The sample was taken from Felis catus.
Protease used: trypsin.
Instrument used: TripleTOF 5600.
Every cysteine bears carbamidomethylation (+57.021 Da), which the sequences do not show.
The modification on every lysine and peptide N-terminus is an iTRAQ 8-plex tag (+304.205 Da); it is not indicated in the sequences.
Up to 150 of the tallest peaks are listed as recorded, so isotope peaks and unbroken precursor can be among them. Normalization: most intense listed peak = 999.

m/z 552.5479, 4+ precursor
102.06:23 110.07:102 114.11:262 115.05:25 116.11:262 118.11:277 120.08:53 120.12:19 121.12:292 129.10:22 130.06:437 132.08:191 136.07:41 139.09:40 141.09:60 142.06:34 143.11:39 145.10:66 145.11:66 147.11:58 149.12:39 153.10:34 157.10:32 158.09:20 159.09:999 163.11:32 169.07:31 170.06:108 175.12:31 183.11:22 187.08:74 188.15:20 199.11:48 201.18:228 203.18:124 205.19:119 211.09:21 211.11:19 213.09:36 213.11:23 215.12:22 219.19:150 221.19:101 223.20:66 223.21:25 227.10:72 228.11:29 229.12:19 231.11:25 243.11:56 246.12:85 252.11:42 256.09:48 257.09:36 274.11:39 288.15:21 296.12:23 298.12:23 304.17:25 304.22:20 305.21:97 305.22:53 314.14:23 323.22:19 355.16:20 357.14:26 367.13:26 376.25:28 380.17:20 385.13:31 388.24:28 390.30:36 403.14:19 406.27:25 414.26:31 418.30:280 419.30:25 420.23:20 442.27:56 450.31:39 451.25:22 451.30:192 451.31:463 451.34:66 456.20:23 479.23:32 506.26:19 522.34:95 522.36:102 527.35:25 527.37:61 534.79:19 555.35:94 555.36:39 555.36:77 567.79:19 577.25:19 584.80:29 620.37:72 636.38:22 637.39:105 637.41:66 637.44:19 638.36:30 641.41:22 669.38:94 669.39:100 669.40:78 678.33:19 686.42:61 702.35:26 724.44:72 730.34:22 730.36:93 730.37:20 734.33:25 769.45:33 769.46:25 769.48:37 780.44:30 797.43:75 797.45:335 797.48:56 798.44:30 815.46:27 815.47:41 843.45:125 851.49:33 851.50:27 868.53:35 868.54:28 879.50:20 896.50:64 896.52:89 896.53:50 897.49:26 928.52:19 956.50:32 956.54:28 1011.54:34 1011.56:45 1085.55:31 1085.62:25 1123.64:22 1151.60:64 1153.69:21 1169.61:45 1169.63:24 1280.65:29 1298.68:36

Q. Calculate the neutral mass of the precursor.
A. Subtract 1.00728 from the m/z and multiply the result by 4: 2206.162 Da.

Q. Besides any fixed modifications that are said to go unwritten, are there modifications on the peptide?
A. No modifications to list.

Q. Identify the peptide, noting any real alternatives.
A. LHNQVNGTEWSWK
Match probability: 99%

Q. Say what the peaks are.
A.
- imm(E), 102.06
- imm(H), 110.07
- reporter, 114.11
- reporter, 116.11
- reporter, 118.11
- reporter, 120.12
- reporter, 121.12
- imm(W), 159.09
- int(HNQ), 380.17
- a(1), 390.30
- b(1), 418.30
- b(1) isotope, 419.30
- y(1), 451.31
- int(HNQV), 479.23
- a(2), 527.37
- b(2), 555.36
- y(2)-NH3, 620.37
- y(2), 637.39
- a(3), 641.41
- b(3), 669.40
- y(3), 724.44
- b(4)-NH3, 780.44
- b(4), 797.45
- a(5), 868.53
- b(5)-NH3, 879.50
- b(5), 896.53
- b(8)-NH3, 1151.60
- b(9)-NH3, 1280.65

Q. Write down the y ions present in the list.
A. y1, y2 and y3.

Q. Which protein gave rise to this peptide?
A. Importin N-terminal domain-containing protein (XPO1, A0ABI7VS72), residues 480 to 492.

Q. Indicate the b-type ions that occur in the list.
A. b1, b2, b3, b4 and b5.

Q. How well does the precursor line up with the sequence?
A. The m/z should be 552.5509 in theory, so the error is -5.4 ppm.